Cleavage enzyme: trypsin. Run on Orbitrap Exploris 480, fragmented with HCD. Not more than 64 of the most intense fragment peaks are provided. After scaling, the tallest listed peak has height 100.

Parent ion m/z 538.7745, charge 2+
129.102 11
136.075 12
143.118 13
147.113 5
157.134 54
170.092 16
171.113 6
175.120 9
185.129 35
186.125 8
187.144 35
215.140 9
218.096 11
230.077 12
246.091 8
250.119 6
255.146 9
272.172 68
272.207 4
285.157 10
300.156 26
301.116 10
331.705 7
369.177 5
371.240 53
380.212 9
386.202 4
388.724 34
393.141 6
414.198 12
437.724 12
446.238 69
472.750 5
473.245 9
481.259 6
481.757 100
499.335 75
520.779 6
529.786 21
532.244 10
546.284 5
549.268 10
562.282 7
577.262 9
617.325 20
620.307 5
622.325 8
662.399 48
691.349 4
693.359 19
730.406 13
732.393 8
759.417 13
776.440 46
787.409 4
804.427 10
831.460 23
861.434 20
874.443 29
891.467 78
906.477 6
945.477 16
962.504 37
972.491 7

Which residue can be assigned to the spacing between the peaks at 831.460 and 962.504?
The spacing comes out at 131.044. That corresponds to methionine (M), residue mass 131.040.

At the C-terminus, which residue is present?
The residue is lysine (K).

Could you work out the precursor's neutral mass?
The m/z less the proton mass (1.00728), all multiplied by 2, is 1075.534 Da.

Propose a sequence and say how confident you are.
NMTIAEQAAK
Match probability: 99%
Also possible: none

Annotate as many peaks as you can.
481.757 is y9++ | 962.504 is y9 | 300.156 is y6-H2O++ | 831.460 is y8 | 617.325 is y6 | 945.477 is y9-NH3 | 730.406 is y7 | 129.102 is y1-H2O | 218.096 is a2 | 473.245 is y9-NH3++ | 246.091 is b2 | 472.750 is y9-H2O++ | 147.113 is y1 | 546.284 is y5
Likely co-fragmented peptide: LADNYKVPR, 2+, precursor 538.30. Ions: 175.120 is y1 | 185.129 is b2 | 272.172 is y2 | 371.240 is y3 | 414.198 is b4 | 499.335 is y4 | 577.262 is b5 | 662.399 is y5 | 776.440 is y6 | 804.427 is b7 | 891.467 is y7